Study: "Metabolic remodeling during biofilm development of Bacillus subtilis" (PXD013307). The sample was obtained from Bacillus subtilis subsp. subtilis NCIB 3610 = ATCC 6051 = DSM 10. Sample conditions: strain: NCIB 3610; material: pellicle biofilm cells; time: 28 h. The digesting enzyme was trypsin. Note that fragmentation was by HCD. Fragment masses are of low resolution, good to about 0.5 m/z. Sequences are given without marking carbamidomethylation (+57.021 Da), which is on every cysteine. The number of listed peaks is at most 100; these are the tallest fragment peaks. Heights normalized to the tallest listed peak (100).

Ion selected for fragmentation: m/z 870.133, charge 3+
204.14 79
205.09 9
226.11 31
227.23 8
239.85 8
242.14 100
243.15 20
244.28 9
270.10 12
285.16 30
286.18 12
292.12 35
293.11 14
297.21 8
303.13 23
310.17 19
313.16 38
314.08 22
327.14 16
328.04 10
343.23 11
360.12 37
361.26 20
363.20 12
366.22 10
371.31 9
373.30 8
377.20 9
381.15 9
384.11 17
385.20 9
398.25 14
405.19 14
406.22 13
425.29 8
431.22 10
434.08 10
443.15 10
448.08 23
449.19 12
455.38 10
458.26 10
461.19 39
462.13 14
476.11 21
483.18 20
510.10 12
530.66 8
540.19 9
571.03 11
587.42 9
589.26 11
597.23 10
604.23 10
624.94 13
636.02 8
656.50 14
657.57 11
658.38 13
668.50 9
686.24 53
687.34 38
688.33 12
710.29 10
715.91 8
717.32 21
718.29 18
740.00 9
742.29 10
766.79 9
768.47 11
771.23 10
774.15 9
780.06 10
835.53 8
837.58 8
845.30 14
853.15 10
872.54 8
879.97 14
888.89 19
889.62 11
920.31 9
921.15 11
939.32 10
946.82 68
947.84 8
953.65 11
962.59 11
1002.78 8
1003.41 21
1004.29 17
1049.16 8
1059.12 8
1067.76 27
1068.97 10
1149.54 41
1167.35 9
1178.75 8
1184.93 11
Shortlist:
1) GLAAYKIPDRVEFVESFPQTGVGK 0.99
Monoisotopic mass: 2607.3697 Da
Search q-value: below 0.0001
From protein: 2,3-dihydroxybenzoate-AMP ligase (dhbE, P40871)
Location: 496-519
Species: Bacillus subtilis
Precursor neutral mass: 2607.377 Da
Assigned peaks: y2 204.14; y3 303.13; y4 360.12; y5 461.19; y6 589.26; y7 686.24; y17^2 946.82; b3 242.14; b4 313.16; b5 476.11; b6 604.23; b7 717.32; y5-H2O 443.15; y3-H2O or a4 285.16; y5 M+1 462.13